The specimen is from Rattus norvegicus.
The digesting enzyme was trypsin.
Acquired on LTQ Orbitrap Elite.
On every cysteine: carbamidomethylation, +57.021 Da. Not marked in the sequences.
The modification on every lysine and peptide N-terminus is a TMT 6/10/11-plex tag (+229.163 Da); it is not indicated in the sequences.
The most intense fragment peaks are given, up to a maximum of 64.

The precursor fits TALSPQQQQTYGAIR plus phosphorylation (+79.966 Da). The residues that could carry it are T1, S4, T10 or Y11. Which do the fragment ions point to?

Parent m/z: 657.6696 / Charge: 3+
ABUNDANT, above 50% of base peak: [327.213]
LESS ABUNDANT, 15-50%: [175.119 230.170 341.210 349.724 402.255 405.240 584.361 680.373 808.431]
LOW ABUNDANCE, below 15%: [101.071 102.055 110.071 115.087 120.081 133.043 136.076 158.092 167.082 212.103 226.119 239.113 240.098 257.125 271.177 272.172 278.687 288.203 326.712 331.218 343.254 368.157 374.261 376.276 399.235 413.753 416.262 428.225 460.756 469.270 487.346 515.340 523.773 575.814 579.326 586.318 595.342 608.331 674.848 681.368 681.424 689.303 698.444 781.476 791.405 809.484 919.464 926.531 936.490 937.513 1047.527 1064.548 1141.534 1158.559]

The ion evidence from b1 at 331.218, b2 at 402.255 and b3 at 515.340 matches a modified S4 and not a modification on T1. Agreement with y6 at 680.373, y7 at 808.431 and y8 at 936.490 is found for S4 but not for T10. There is a fit between y6 at 680.373, y7 at 808.431 and y8 at 936.490 and S4, and none between y6 at 680.373, y7 at 808.431 and y8 at 936.490 and Y11. The modified residue is S4: TALS[Phospho]PQQQQTYGAIR.

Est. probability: 0.99
Peak annotations: imm(Q) 101.071 | imm(Y) 136.076 | y1-NH3 158.092 | y1 175.119 | int PQ 226.119 | whole tag 230.170 | int QQ 257.125 | y2-NH3 271.177 | y2 288.203 | b1 331.218 | a2 374.261 | y4-NH3 399.235 | b2 402.255 | y4 416.262 | a3 487.346 | b3 515.340 | y9-H2O^2 523.773 | y5 579.326 | b4-H3PO4 584.361 | y6 680.373 | y7-NH3 791.405 | y7 808.431 | y8-NH3 919.464 | y8 936.490 | y9-NH3 1047.527 | y9 1064.548